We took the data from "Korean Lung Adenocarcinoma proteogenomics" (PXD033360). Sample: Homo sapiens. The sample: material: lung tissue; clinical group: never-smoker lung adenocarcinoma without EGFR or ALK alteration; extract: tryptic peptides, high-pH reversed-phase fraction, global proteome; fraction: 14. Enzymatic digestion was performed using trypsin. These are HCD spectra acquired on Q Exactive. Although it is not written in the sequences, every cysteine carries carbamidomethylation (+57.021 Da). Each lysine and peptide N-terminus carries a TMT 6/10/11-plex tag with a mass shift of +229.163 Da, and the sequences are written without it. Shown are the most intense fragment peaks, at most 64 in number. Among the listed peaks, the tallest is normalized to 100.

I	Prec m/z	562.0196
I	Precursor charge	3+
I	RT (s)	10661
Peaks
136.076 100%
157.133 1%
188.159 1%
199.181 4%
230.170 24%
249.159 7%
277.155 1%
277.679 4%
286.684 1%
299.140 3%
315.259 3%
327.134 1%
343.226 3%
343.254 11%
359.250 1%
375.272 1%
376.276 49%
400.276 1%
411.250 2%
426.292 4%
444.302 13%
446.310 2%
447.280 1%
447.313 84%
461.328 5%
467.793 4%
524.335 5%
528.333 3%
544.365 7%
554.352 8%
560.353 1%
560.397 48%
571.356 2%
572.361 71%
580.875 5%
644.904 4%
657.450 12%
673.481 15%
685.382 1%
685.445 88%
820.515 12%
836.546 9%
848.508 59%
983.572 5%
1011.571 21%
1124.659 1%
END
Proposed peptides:
  LTQLYYLLAK, probability 0.99
PTMs: only the fixed ones | Formula: C76[13C]8H136N14[15N]2O19 | Mass error: -0.4 ppm | Explained intensity: 93% | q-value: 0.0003
Interpreted peaks: 376.276 [y1]; 447.313 [y2]; 560.397 [y3]; 673.481 [y4]; 836.546 [y5]; 343.254 [b1]; 444.302 [b2]; 572.361 [b3]; 685.445 [b4]; 848.508 [b5]; 1011.571 [b6]; 1124.659 [b7]; 359.250 [y1-NH3]; 426.292 [b2-H2O]; 554.352 [b3-H2O]; 315.259 [a1]; 544.365 [a3]; 657.450 [a4]; 820.515 [a5]; 983.572 [a6]; 249.159 [internal LY-CO]; 277.155 [internal LY]; 299.140 [internal YY-CO]; 327.134 [internal YY]; 136.076 [immonium Y]; 230.170 [whole tag]